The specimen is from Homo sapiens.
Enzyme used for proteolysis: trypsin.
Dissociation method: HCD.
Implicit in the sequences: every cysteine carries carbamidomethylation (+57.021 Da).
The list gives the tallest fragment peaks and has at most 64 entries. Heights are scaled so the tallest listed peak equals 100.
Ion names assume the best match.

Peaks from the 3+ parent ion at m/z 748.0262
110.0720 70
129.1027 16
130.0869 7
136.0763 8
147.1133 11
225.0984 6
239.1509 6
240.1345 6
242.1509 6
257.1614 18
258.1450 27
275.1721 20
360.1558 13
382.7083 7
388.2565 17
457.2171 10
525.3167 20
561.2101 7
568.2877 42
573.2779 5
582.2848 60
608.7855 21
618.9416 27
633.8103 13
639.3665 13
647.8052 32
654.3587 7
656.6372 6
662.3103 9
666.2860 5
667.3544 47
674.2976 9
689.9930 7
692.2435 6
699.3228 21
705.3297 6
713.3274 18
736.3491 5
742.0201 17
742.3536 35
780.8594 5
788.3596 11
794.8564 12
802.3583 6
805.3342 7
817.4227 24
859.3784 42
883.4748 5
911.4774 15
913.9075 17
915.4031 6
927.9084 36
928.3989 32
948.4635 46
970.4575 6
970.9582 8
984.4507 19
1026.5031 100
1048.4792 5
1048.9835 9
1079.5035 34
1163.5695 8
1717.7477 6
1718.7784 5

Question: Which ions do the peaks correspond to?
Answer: y1 +K at 147.1133, y2 +Q at 275.1721, y3 +L at 388.2565, y4 +H at 525.3167, y5 +E at 654.3587, y6 +Y at 817.4227, y7 +M at 948.4635, y8 +M at 1079.5035, y9^2 +H at 608.7855, y12^2 +PFD at 788.3596, b4 at 457.2171, b6 +PI at 667.3544, b7^2 +P at 382.7083, b8 +F at 911.4774, b9 +D at 1026.5031, b10 +H at 1163.5695, b10^2 at 582.2848, b11^2 +M at 647.8052, b12^2 +M at 713.3274, b13^2 +Y at 794.8564, b14 +E at 1717.7477, b14^2 at 859.3784, b15^2 +H at 927.9084, b16^2 +L at 984.4507, b17^2 +Q at 1048.4792, y1-H2O at 129.1027, y1-NH3 at 130.0869, y2-H2O at 257.1614, y2-NH3 at 258.1450, b10-H2O^2 at 573.2779, a8 at 883.4748, precursor-H2O^3 at 742.0201, precursor-NH3^3 at 742.3536, int LQ at 242.1509, int PFD at 360.1558, int MYEH at 561.2101, imm(H) at 110.0720, imm(Y) at 136.0763, b17^2 iso1 at 1048.9835

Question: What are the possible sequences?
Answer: GNERPIPFDHMMYEHLQK 0.99

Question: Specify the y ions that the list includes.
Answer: y1, y2, y3, y4, y5, y6, y7, y8, y9 and y12.

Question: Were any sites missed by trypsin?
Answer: No, none.

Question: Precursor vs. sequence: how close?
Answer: The error is +4.8 ppm relative to the theoretical m/z of 748.0226.